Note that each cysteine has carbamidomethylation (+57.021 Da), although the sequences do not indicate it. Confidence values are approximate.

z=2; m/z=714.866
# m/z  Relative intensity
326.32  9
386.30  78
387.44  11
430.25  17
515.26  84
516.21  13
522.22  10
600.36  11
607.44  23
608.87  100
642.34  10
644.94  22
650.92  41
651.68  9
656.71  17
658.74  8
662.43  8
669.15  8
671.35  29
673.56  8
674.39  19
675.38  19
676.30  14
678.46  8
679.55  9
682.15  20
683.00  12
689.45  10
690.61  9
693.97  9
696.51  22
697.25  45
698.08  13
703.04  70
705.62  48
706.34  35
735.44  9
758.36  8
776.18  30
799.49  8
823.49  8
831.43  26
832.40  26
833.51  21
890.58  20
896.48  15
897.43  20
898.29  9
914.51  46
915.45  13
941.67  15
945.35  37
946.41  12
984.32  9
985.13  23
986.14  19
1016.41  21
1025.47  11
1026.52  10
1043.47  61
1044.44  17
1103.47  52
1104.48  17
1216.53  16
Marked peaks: y11(2+) 608.87, y4 515.26, y3 386.30, b10 1043.47, y10 1103.47, prec-H2O(2+) 705.62, b9 914.51, y8 945.35, y6 671.35, y7 831.43, y9 1016.41, b9-NH3 897.43, b10 M+1 1044.44, y10 M+1 1104.48, y11 1216.53, b9-H2O 896.48, y4 M+1 516.21, b9 M+1 915.45, y8 M+1 946.41, b10-H2O 1025.47, y3 M+1 387.44, b9-NH3 M+1 898.29, b3 326.32, b7 758.36, y12(2+) 658.74
Best match: IVISANCGVEPNR (confidence 99%)
Formula: C59H101N19O20S

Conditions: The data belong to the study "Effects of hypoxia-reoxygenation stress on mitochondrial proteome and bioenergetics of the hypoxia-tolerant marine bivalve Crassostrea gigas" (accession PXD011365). Sample from Magallana gigas. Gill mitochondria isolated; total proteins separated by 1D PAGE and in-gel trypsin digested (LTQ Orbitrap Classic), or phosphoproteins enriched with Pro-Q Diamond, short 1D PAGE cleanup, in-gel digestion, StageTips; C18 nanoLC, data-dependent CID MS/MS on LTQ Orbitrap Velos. Recorded for this sample: material: gill mitochondria; extract: phosphoprotein-enriched mitochondrial proteins. The digestion used trypsin. Fragment tolerance: 0.5 m/z.